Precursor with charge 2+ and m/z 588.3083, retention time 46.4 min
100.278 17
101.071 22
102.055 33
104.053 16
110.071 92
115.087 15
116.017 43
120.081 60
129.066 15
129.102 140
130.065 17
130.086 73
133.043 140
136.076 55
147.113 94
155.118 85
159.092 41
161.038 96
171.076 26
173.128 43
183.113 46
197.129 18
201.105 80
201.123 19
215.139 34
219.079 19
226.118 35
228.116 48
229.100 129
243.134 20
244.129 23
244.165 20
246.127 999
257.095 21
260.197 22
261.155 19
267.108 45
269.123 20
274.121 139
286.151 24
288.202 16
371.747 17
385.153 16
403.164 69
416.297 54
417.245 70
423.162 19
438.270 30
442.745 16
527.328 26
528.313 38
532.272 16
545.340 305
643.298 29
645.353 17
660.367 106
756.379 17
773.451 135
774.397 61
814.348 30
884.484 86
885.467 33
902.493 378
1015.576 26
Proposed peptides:
#1 C(cam)IELDERLK [99%]
PTMs: carbamidomethylation on C1 | Share of listed intensity explained: 67% | Bond coverage: 8 of 8 | Precursor neutral mass: 1174.602 Da
Fragment annotation:
100.278 17 unknown
101.071 22 unknown
102.055 33 imm E
104.053 16 unknown
110.071 92 unknown
115.087 15 unknown
116.017 43 unknown
120.081 60 unknown
129.066 15 unknown
129.102 140 y1-H2O
130.065 17 unknown
130.086 73 y1-NH3
133.043 140 a1
136.076 55 unknown
147.113 94 y1
155.118 85 unknown
159.092 41 unknown
161.038 96 unknown
171.076 26 unknown
173.128 43 unknown
183.113 46 unknown
197.129 18 unknown
201.105 80 unknown
201.123 19 unknown
215.139 34 IE-CO internal
219.079 19 unknown
226.118 35 unknown
228.116 48 unknown
229.100 129 unknown
243.134 20 IE internal
244.129 23 unknown
244.165 20 unknown
246.127 999 a2
257.095 21 unknown
260.197 22 y2
261.155 19 unknown
267.108 45 unknown
269.123 20 unknown
274.121 139 b2
286.151 24 ER internal
288.202 16 unknown
371.747 17 unknown
385.153 16 b3-H2O
403.164 69 b3
416.297 54 y3
417.245 70 unknown
423.162 19 unknown
438.270 30 unknown
442.745 16 y7-H2O^2
527.328 26 y4-H2O
528.313 38 y4-NH3
532.272 16 unknown
545.340 305 y4
643.298 29 unknown
645.353 17 unknown
660.367 106 y5
756.379 17 unknown
773.451 135 y6
774.397 61 unknown
814.348 30 unknown
884.484 86 y7-H2O
885.467 33 y7-NH3
902.493 378 y7
1015.576 26 y8

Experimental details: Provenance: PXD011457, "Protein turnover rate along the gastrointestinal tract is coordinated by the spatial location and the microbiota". This sample is of Mus musculus origin. Experimental condition: fraction: SAX fraction pH 11. The digesting enzyme was trypsin. These are HCD spectra.